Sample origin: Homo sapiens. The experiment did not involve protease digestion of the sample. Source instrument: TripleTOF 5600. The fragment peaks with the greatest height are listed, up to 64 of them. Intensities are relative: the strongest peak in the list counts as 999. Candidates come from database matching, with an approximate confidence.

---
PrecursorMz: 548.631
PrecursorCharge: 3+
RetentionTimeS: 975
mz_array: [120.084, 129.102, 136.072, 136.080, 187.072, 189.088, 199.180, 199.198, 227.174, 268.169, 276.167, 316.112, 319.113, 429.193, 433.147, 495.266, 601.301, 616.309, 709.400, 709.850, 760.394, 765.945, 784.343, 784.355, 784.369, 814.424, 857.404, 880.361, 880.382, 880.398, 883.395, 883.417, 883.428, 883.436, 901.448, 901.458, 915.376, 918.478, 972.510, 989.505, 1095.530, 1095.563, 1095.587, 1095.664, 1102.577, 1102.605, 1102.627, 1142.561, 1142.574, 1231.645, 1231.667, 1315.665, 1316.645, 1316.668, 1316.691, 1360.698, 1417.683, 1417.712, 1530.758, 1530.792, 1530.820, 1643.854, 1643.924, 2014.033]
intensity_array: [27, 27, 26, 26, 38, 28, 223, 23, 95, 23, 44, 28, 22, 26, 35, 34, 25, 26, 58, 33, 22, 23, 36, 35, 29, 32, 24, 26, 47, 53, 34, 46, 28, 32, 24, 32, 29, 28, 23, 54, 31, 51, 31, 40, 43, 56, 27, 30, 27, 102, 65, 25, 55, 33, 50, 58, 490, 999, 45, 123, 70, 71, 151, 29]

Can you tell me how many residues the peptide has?
Its length is 16 residues.

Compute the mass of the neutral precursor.
1642.871 Da, which is the difference m/z − 1.00728 multiplied by 3.

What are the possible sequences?
#1 LLGEELASAAAARDRT | near certain

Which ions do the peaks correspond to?
y2 276.167; y7 760.394; y9 918.478; y10 989.505; y10++ 495.266; y11 1102.605; y12 1231.645; y13 1360.698; y14 1417.712; y15 1530.792; b2 227.174; y5-NH3 601.301; y8-NH3 814.424; y9-NH3 901.448; a2 199.180; int(GE) 187.072